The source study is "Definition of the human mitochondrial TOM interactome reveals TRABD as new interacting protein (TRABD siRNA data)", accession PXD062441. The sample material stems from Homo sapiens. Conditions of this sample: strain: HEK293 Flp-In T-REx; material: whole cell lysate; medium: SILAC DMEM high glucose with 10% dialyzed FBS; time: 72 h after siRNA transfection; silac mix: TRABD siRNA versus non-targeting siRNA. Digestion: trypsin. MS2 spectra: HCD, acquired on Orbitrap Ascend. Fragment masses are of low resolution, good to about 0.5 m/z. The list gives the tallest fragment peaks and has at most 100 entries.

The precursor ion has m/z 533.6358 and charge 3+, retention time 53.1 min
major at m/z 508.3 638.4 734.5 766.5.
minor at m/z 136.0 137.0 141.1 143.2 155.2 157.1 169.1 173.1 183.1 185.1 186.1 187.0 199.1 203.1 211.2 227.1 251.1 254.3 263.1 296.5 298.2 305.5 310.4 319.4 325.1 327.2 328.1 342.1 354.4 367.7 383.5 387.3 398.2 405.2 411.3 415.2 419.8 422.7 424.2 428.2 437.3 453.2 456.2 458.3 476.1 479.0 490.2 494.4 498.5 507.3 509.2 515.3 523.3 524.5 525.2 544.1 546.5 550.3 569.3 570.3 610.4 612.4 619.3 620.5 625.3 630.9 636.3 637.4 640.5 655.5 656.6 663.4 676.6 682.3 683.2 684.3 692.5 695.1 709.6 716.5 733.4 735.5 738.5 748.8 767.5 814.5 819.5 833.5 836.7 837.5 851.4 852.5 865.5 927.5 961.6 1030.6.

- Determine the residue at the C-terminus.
  Arginine, i.e. R.

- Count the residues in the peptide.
  Length: 13 residues.

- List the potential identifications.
  R(+10.01)PC(+57.02)TIQVPEPILR(+10.01) [very strong, 99%]

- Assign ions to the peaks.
  y_1 = 185.1 | y_2 = 298.2 | y_6²⁺ = 367.7 | y_3 = 411.3 | b_4-H2O = 507.3 | y_4 = 508.3 | y_4 isotope = 509.2 | b_4 = 525.2 | a_5 = 610.4 | y_5 = 637.4 | b_5 = 638.4 | y_6 = 734.5 | y_6 isotope = 735.5 | a_6 = 738.5 | b_6 = 766.5 | b_6 isotope = 767.5 | y_7 = 833.5 | a_7 = 837.5 | b_7 = 865.5 | y_8 = 961.6

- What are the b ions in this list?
  b4, b5, b6 and b7.

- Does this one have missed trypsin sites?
  No missed sites.